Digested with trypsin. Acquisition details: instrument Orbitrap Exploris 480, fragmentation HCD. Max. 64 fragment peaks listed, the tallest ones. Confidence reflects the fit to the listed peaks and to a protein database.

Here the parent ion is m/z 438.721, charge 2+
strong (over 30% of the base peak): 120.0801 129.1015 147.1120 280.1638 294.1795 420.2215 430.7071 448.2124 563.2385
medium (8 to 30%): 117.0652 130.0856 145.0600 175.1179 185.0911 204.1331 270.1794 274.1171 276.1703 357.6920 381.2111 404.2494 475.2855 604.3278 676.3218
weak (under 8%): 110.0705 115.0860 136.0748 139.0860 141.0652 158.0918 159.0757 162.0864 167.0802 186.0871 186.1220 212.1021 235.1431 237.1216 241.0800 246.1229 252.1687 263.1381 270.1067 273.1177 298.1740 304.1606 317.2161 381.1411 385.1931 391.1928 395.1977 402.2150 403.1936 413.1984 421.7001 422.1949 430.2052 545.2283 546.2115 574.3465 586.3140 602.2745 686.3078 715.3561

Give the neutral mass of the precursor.
The expression (m/z − 1.00728) × 2 evaluates to 875.427 Da.

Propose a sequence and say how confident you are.
SGQEASIGK, probability 99%

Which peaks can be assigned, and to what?
a(2)+ (117.07) | y(1)-H2O+ (129.10) | y(1)-NH3+ (130.09) | b(2)+ (145.06) | y(1)+ (147.11) | y(2)-H2O+ (186.12) | y(2)+ (204.13) | b(3)+ (273.12) | y(3)+ (317.22) | y(7)-H2O++ (357.69) | y(4)+ (404.25) | precursor-NH3++ (430.21) | y(5)+ (475.29) | y(6)-H2O+ (586.31) | y(6)+ (604.33) | y(7)-NH3+ (715.36)